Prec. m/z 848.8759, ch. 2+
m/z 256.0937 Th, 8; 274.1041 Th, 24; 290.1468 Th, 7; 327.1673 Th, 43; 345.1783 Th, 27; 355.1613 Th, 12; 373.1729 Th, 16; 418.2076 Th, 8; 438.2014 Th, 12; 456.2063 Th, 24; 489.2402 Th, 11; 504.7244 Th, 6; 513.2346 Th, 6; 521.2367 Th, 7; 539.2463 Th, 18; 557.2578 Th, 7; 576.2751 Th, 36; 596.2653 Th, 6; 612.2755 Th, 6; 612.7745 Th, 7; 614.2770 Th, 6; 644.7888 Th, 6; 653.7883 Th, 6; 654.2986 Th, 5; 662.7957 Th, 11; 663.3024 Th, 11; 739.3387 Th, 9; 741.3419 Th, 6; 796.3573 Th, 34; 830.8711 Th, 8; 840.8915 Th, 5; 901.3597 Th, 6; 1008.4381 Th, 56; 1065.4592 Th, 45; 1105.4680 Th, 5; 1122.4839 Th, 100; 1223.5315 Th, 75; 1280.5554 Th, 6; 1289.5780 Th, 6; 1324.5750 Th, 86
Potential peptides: {"ESGVTTGGPDGYSAQDR": "99%"}
Chemical formula: C68H105N21O30
Theoretical neutral mass: 1695.7336 Da
Matched intensity: 82%
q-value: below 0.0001
Organism: Myxococcus xanthus
Order taken from the database: E1-G3, P9-D10, D16-R17
Fragment matches:
* 1122.4839 = y11
* 1324.5750 = y13
* 1223.5315 = y12
* 1008.4381 = y9
* 1065.4592 = y10
* 576.2751 = y5
* 796.3573 = y7
* 345.1783 = a4
* 274.1041 = b3
* 456.2063 = b5-18
* 373.1729 = b4
* 355.1613 = b4-18
* 663.3024 = y13^2 13C
* 662.7957 = y13^2
* 489.2402 = y4
* 739.3387 = y6
* 256.0937 = b3-18
* 418.2076 = y3
* 557.2578 = b6-18
* 290.1468 = y2
* 612.7745 = y12^2 13C
* 614.2770 = b7-18
* 612.2755 = y12^2
* 504.7244 = y9^2
* 653.7883 = y13-18^2
* 1105.4680 = y11-17

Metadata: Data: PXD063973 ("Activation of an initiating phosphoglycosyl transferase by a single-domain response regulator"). Sample source (organism): Myxococcus xanthus DK 1622. Conditions of this sample: strain: DK1622 background; material: cells. Digest: trypsin. Note that the data were acquired on Orbitrap Exploris 480 with HCD fragmentation.